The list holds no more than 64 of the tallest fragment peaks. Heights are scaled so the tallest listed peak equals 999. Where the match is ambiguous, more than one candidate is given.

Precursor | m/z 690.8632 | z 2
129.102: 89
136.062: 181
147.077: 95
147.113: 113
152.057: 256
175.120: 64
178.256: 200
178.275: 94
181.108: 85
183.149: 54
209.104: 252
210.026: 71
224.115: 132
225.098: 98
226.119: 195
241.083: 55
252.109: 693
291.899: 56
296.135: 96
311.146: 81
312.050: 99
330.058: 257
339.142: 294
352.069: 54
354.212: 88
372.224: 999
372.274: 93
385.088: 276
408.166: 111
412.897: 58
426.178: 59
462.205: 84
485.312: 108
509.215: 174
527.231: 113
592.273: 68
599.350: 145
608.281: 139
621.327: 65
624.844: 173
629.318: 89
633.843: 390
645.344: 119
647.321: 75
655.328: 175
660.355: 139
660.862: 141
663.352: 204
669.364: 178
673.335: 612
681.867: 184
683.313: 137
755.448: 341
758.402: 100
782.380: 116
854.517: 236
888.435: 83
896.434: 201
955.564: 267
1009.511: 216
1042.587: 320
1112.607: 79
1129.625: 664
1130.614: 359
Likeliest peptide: [+43.0058]-AHSSTVGVNLPQK
Conf.: good, 85%
Next best: -
Formula: C58H97N19O20
Mass error: -2.8 ppm
Cleavages seen: 11 of 12
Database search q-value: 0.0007
Protein: Phosphoglycerate kinase 2 (Pgk2, P09041)
Residues: 172-184
Taxon: Mus musculus
Peak annotations:
129.102,y1-H2O
147.113,y1
224.115,a2
225.098,internal HS
226.119,internal PQ
252.109,b2
311.146,a3
339.142,b3
354.212,y3-H2O
372.224,y3
408.166,b4-H2O
426.178,b4
485.312,y4
509.215,b5-H2O
527.231,b5
599.350,y5
608.281,b6-H2O
624.844,y12-H2O++
633.843,y12++
681.867,prec-H2O++
683.313,b7
755.448,y7
782.380,b8
854.517,y8
896.434,b9
955.564,y9
1009.511,b10
1042.587,y10
1112.607,y11-NH3
1129.625,y11

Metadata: Organism of origin: Mus musculus. Experimental condition: material: testis; time: adult; extract: 80S ribosome (monosome) proteins. Proteins were cut into peptides with trypsin. MS instrument: Orbitrap Fusion Lumos | fragmentation: HCD.